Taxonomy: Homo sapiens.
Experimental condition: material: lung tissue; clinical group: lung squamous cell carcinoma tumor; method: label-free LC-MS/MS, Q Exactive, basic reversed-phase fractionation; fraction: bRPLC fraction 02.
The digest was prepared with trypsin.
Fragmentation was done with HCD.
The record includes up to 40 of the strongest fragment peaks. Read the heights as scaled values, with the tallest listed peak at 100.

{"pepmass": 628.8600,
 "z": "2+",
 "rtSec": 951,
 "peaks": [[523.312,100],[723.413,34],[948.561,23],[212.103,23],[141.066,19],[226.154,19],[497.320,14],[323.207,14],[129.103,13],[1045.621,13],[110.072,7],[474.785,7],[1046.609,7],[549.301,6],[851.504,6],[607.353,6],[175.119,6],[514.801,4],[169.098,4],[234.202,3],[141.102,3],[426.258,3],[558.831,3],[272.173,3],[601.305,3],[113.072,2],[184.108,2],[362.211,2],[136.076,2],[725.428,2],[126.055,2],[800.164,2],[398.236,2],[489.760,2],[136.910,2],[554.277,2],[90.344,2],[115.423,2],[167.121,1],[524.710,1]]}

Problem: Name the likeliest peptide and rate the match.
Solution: [Carbamyl]-PAPPKPEPKPR
Probability: 99%

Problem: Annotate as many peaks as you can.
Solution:
m/z 523.312: y9^2+
m/z 723.413: y6
m/z 948.561: y8
m/z 212.103: b2
m/z 141.066: b1
m/z 226.154: internal-PK
m/z 497.320: y4
m/z 323.207: internal-PPK
m/z 1045.621: y9
m/z 474.785: y8^2+
m/z 549.301: internal-PPKPE
m/z 851.504: y7
m/z 175.119: y1
m/z 514.801: y9-NH3^2+
m/z 169.098: internal-AP
m/z 141.102: internal-AP-CO
m/z 426.258: y7^2+
m/z 558.831: y10^2+
m/z 272.173: y2
m/z 113.072: a1
m/z 184.108: a2
m/z 362.211: y6^2+